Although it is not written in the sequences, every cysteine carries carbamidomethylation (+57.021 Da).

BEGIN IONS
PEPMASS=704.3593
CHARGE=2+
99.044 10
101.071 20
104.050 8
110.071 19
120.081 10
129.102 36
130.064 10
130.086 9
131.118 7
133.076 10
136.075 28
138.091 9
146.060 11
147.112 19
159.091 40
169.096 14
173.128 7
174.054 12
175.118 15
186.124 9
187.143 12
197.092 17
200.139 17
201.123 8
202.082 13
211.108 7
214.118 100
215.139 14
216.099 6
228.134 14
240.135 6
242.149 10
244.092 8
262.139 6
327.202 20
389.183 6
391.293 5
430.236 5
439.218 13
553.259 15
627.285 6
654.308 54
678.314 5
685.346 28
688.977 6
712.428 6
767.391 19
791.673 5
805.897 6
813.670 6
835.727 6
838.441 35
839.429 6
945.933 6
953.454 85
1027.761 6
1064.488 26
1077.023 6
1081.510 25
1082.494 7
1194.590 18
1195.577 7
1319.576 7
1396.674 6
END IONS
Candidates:
1. VNLQN(+0.98)AITNYEK, 99%
Formula: C61H98N16O22
Monoisotopic mass: 1406.7042 Da
Matched intensity: 60%
Backbone bonds with an ion: 8 of 11
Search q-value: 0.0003
Order not shown by the fragments: V1-N2, N5-A6, Y10-E11
Peak annotations: imm Q = 101.071, y1-18 = 129.102, y1-17 = 130.086, imm Y = 136.075, y1 = 147.112, a2 = 186.124, int(IT-28) = 187.143, b2-17 = 197.092, int(NL-28) = 200.139, b2 = 214.118, int(IT) = 215.139, int(TN) = 216.099, int(NL) = 228.134, int(LQ) = 242.149, int(QN(+0.98)) = 244.092, b3 = 327.202, y3 = 439.218, y4 = 553.259, y5 = 654.308, y6 = 767.391, y8 = 953.454, y9-17 = 1064.488, y9 = 1081.510, y10 = 1194.590

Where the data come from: organism=Flavobacterium johnsoniae. The sample was digested using trypsin. Acquisition was done on Q Exactive Plus. Fragments with a clear isotope pattern were recalculated as singly charged ions.